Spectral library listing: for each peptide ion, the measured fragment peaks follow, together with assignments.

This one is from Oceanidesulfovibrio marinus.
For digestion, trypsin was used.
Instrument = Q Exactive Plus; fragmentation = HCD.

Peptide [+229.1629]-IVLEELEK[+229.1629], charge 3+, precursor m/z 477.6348
102.055, 52 = E immonium; 110.071, 3;
120.081, 18; 159.080, 3;
197.128, 9; 215.139, 11 = LE-CO internal;
225.122, 3 = LE-H2O internal; 230.170, 24 = tag ion;
241.081, 6 = EE-H2O internal; 243.134, 9 = LE internal;
244.157, 13 = y2-H2O 2+; 245.181, 8;
248.180, 5; 257.057, 6;
259.092, 6 = EE internal; 299.060, 4;
301.673, 3; 309.704, 3 = y3 2+;
315.259, 8 = a1; 343.254, 21 = b1;
355.069, 5; 375.270, 3;
376.275, 83 = y1; 385.845, 3;
407.290, 3; 442.322, 45 = b2;
455.817, 11; 487.307, 19 = y2-H2O;
504.312, 4; 505.318, 100 = y2;
523.342, 3; 555.406, 44 = b3;
618.401, 24 = y3; 656.450, 4 = a4;
684.448, 51 = b4; 693.371, 4;
729.431, 5 = y4-H2O; 747.447, 6 = y4;
785.494, 9 = a5; 813.491, 58 = b5
Estimated confidence: 99%

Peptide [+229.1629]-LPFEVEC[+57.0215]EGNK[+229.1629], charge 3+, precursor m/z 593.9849
102.055, 40 = E immonium; 133.043, 30 = C(cam) immonium;
169.134, 13; 181.061, 7;
197.128, 9; 199.071, 20;
229.118, 13 = EV internal; 230.170, 47 = tag ion;
244.075, 7; 262.086, 9 = EC[+57.0215]-CO internal;
272.070, 14 = EC[+57.0215]-H2O internal; 279.134, 9;
290.080, 17 = EC[+57.0215] internal; 315.260, 7 = a1;
343.254, 43 = b1; 355.069, 14;
356.070, 18; 358.712, 8;
376.275, 37 = y1; 398.211, 7;
418.710, 7 = y5 2+; 481.272, 7;
490.318, 26 = y2; 530.311, 10 = y3-NH3;
543.801, 14; 547.340, 87 = y3;
563.266, 10; 566.362, 7;
587.375, 25 = b3; 588.351, 16;
599.294, 18; 658.371, 8 = y4-H2O;
669.344, 9; 676.383, 28 = y4;
701.439, 8; 716.418, 100 = b4;
795.414, 42; 815.486, 36 = b5;
836.413, 22 = y5; 944.528, 30 = b6
Estimated confidence: 99%

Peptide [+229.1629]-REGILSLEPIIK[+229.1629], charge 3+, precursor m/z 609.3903
136.076, 1; 149.045, 3;
167.055, 3; 183.149, 7;
211.144, 5; 221.084, 9;
230.170, 3 = tag ion; 239.094, 18;
281.050, 3; 285.009, 9;
299.061, 18; 344.976, 2;
350.251, 9 = y4 2+; 355.069, 100;
371.100, 2; 373.079, 3;
376.275, 12 = y1; 399.755, 1 = b5 2+;
400.983, 2; 415.036, 7;
418.994, 5; 443.271, 6 = b6 2+;
485.815, 4; 489.055, 3;
489.359, 16 = y2; 499.813, 6 = b7 2+;
550.336, 8; 564.334, 26 = b8 2+;
602.443, 4 = y3; 603.384, 2 = parent-H2O 3+;
612.860, 4 = b9 2+; 669.401, 2 = b10 2+;
699.495, 19 = y4; 828.540, 1 = y5;
835.017, 1; 885.536, 1 = b6;
987.520, 2; 998.619, 1 = b7;
1099.667, 2 = a8; 1127.660, 5 = b8
Estimated confidence: 99%